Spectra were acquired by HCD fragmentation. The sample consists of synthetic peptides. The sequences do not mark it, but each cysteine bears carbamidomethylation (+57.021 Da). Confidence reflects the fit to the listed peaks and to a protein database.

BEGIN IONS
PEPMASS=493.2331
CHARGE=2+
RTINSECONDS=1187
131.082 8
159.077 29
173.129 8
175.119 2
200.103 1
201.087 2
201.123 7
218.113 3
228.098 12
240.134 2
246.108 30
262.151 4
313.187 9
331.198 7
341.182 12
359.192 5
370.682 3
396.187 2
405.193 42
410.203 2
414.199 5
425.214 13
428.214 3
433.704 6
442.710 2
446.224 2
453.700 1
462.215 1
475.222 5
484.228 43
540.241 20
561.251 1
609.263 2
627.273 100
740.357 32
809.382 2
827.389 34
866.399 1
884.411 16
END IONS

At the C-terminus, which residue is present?
Arginine (R)

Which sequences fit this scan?
TGSLSDYSR
Est. probability: 99%

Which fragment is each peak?
m/z 131.082: a2
m/z 159.077: b2
m/z 173.129: int SL-CO
m/z 175.119: y1
m/z 201.123: int SL
m/z 218.113: a3
m/z 228.098: b3-H2O
m/z 246.108: b3
m/z 262.151: y2
m/z 331.198: a4
m/z 341.182: b4-H2O
m/z 359.192: b4
m/z 370.682: y6++
m/z 405.193: y7-H2O++
m/z 414.199: y7++
m/z 425.214: y3
m/z 428.214: b5-H2O
m/z 433.704: y8-H2O++
m/z 442.710: y8++
m/z 446.224: b5
m/z 484.228: p-H2O++
m/z 540.241: y4
m/z 561.251: b6
m/z 609.263: y5-H2O
m/z 627.273: y5
m/z 740.357: y6
m/z 809.382: y7-H2O
m/z 827.389: y7
m/z 866.399: y8-H2O
m/z 884.411: y8